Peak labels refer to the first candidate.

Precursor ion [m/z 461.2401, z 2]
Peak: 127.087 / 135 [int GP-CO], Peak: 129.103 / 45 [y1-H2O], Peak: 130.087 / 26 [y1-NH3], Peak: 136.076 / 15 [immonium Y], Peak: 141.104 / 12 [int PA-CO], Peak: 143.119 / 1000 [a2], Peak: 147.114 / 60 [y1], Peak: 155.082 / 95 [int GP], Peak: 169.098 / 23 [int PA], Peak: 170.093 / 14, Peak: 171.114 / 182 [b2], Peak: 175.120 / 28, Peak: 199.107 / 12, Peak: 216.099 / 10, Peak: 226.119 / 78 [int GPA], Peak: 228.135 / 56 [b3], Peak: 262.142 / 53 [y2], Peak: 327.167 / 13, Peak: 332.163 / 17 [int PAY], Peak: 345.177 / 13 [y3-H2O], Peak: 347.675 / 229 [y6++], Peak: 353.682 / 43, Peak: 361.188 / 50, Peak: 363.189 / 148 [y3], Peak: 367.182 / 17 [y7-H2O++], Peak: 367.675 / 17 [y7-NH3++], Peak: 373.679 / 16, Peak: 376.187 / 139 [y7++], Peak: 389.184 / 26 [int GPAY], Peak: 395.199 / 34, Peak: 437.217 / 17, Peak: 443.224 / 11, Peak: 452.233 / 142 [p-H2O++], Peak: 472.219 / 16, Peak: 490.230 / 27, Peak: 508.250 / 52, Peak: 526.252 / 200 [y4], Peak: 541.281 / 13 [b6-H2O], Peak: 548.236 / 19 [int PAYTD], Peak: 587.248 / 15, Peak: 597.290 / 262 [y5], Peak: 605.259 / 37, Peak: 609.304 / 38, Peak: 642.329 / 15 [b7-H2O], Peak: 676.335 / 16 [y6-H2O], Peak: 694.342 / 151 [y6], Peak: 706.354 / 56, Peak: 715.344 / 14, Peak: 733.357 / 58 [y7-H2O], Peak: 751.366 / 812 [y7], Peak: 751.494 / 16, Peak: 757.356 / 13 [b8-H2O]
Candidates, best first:
  GIGPAYTDK (prob. 0.99)
Modified residues: none; Theoretical neutral mass: 920.4603 Da; Mass error: +5.7 ppm; Bond coverage: 7 of 8; Measured neutral mass: 920.466 Da; Residues the ladder does not order: G1-I2

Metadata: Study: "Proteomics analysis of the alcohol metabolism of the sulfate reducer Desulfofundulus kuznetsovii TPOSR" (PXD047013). The sample was obtained from Desulfofundulus sp. TPOSR. Sample conditions: strain: TPOSR (DSM 110707); genome: GCF_011393055.1; material: cells; treatment: lactate (20 mM) as electron donor; time: mid-exponential phase. Peptides were generated by digestion with trypsin. Fragmentation: HCD; instrument: Orbitrap Exploris 480.